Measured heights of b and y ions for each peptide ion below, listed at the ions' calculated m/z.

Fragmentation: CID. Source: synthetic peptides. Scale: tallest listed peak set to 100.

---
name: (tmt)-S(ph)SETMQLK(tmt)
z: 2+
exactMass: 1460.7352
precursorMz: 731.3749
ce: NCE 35
peak_mz: [374.73,376.28,397.17,425.26,484.20,489.36,533.29,613.24,617.42,714.29,748.46,845.33,849.51,973.39,978.55,1065.58,1086.47]
RelativeIntensity: [1,53,15,13,1,100,5,15,27,21,25,4,35,12,10,43,21]
label: ["y4^2","y1","b1","y5^2","b2","y2","y7^2","b3","y3","b4","y4","b5","y5","b6","y6","y7","b7"]

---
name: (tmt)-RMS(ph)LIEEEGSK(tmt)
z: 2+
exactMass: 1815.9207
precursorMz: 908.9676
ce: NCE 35
peak_mz: [376.28,386.27,389.71,454.23,455.74,463.31,517.31,520.33,567.32,584.79,649.37,650.82,677.82,684.31,716.34,721.33,778.41,797.39,1020.54,1039.52,1133.63,1168.56,1297.61,1300.62,1354.63,1431.66,1441.66]
RelativeIntensity: [48,23,4,3,9,16,21,63,4,12,48,17,6,44,26,42,100,24,32,50,33,12,34,24,11,19,13]
label: ["y1","b1","y5^2","y6^2","b5^2","y2","b2","y3","y8^2","b7^2","y4","y9^2","b9^2","b3","y10^2","b10^2","y5","b4","y7","b6","y8","b7","b8","y9","b9","y10","b10"]

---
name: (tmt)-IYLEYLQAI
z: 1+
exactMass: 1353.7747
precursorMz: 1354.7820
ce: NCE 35
peak_mz: [506.32,619.40,748.44,911.51,1024.59,1152.65,1223.69]
RelativeIntensity: [8,10,38,57,75,100,99]
label: ["b2","b3","b4","b5","b6","b7","b8"]

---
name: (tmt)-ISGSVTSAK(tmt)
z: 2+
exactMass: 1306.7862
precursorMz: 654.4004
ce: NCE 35
peak_mz: [343.25,376.28,411.25,430.29,447.31,483.28,487.31,534.34,574.34,635.39,673.41,734.46,774.46,821.49,861.49,878.51,932.53,965.55]
RelativeIntensity: [33,49,2,24,18,7,13,32,42,61,23,21,20,18,13,34,17,100]
label: ["b1","y1","y6^2","b2","y2","y8^2","b3","y3","b4","y4","b5","y5","b6","y6","b7","y7","b8","y8"]

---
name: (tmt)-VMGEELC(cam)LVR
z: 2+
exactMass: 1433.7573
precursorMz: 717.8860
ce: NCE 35
peak_mz: [274.19,329.24,330.70,387.27,459.74,460.28,488.25,517.30,547.30,646.34,660.39,775.39,789.43,888.47,918.47,975.49,1048.50,1106.53,1161.58,1260.65]
RelativeIntensity: [3,39,2,8,3,24,5,13,13,68,58,81,37,72,13,44,28,100,30,25]
label: ["y2","b1","y5^2","y3","y7^2","b2","y8^2","b3","y4","b4","y5","b5","y6","b6","y7","y8","b7","y9","b8","b9"]

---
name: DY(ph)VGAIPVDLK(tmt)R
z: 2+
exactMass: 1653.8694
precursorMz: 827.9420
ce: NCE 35
peak_mz: [359.06,458.13,478.81,515.15,532.38,535.35,570.87,586.19,599.38,645.46,648.91,699.27,740.89,760.49,770.43,796.33,859.56,895.40,956.61,1010.42,1069.69,1123.51,1140.73,1197.75,1480.77]
RelativeIntensity: [5,3,49,3,4,16,8,20,19,38,8,56,3,12,100,77,3,3,94,3,10,2,1,3,5]
label: ["b2","b3","y6^2","b4","y2","y7^2","y8^2","b5","y9^2","y3","y10^2","b6","b11^2","y4","y11^2","b7","y5","b8","y6","b9","y7","b10","y8","y9","b11"]

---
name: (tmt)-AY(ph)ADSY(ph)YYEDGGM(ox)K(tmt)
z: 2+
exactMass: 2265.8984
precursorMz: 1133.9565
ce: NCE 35
peak_mz: [376.28,523.31,544.24,580.33,604.28,615.27,637.35,730.30,752.38,769.31,817.33,826.82,862.34,881.42,983.86,1044.49,1060.36,1207.55,1223.43,1386.49,1450.58,1515.53,1537.61,1630.56,1652.64,1687.58,1723.68,1744.60,1891.64,1966.71]
RelativeIntensity: [17,3,18,4,2,10,72,100,17,2,12,1,4,12,4,41,12,16,19,17,6,25,44,96,6,5,8,3,5,3]
label: ["y1","y2","b2","y3","y8^2","b3","y4","b4","y5","y10^2","b5","y11^2","y12^2","y6","y13^2","y7","b6","y8","b7","b8","y9","b9","y10","b10","y11","b11","y12","b12","b13","y13"]

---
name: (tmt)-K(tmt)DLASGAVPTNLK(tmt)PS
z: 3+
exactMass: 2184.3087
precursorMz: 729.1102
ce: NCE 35
peak_mz: [351.73,408.27,443.79,487.31,493.30,515.82,542.83,551.34,560.36,587.43,600.87,649.40,673.44,699.92,702.46,756.94,787.49,813.48,888.54,985.59,992.11,1084.66,1101.67,1200.74]
RelativeIntensity: [6,2,3,2,7,9,1,42,3,8,100,1,2,3,1,3,3,5,2,49,4,2,4,15]
label: ["b2^2","b3^2","b4^2","b5^2","y7^2","b6^2","y8^2","b7^2","y3","b1","b8^2","b9^2","y4","b10^2","b2","b11^2","y5","b12^2","y6","y7","b13^2","y8","b7","b8"]

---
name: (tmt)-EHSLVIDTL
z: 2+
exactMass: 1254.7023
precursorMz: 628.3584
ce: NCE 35
peak_mz: [233.15,348.18,398.23,454.77,461.26,496.27,512.29,560.33,562.81,583.30,673.41,696.39,795.46,908.54,1023.57]
RelativeIntensity: [4,12,48,22,6,4,100,4,65,6,1,13,45,28,8]
label: ["y2","y3","b5^2","b6^2","y4","b2","b7^2","y5","b8^2","b3","y6","b4","b5","b6","b7"]